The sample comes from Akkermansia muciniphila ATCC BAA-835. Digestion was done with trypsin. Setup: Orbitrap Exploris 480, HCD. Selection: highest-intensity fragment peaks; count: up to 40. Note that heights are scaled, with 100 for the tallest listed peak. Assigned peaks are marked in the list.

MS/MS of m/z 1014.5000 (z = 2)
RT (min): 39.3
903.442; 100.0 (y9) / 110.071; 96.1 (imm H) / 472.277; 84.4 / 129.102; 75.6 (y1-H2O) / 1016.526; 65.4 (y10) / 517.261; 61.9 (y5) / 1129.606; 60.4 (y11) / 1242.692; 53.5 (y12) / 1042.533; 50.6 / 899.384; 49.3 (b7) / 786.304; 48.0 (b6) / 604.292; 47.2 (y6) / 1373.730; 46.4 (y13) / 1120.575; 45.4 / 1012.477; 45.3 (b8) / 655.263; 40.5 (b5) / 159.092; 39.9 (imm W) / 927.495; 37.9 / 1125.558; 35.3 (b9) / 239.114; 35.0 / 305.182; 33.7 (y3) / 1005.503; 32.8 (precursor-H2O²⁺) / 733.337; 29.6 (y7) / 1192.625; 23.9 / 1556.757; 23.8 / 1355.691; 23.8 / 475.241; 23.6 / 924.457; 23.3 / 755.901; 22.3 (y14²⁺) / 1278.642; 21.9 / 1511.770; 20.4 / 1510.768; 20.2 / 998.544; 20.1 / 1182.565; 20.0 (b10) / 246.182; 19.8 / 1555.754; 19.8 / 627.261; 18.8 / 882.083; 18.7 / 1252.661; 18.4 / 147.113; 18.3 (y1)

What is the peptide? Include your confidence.
WMAEHMLLLGIESPDGTK
ID confidence: 0.99
Other contenders: none in contention

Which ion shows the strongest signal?
At m/z 903.442 the ion is y9, which denotes the last 9 residues (GIESPDGTK), charge 1+.

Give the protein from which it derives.
Phosphoenolpyruvate carboxykinase [GTP] (pckG, B2URF0), residues 246 to 263.

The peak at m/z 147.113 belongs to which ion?
It is y1 at m/z 147.113: the last residue (K), charge 1+.